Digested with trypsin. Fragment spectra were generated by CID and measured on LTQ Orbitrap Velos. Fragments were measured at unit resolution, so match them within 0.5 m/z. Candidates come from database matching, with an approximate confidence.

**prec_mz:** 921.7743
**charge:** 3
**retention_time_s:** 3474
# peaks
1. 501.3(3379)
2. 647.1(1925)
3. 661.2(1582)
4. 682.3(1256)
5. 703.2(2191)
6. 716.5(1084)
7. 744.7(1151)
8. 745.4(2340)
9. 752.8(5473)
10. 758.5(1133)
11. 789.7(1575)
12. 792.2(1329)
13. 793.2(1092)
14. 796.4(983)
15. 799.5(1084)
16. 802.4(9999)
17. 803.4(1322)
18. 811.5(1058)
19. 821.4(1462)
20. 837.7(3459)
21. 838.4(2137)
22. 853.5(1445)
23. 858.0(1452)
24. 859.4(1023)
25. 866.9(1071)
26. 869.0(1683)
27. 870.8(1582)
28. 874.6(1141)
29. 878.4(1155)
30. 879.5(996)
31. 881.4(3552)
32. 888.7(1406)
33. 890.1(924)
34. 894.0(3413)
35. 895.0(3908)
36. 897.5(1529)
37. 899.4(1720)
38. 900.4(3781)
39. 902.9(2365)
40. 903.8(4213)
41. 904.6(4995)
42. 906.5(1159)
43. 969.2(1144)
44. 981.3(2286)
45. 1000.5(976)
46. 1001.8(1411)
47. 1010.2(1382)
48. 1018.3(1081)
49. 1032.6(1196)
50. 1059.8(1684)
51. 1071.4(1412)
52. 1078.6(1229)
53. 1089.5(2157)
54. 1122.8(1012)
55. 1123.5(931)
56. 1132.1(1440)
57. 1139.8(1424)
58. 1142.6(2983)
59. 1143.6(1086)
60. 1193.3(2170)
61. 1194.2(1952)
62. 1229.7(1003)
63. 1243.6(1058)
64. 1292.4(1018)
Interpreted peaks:
501.3  y(4)
1089.5  y(10)
1292.4  b(13)
703.2  b(14)^2+ +L
752.8  b(15)^2+ +V
802.4  b(16)^2+ +V
837.7  b(17)^2+ +A
881.4  b(18)^2+ +S
1132.1  b(23)^2+
1071.4  y(10)-18
Likeliest peptide: N(+0.98)MITGAAQ(+0.98)M(+15.99)DGAILVVASTDGPMPQTR
Reliability: 0.40
Next best: -
Measured neutral mass: 2762.301 Da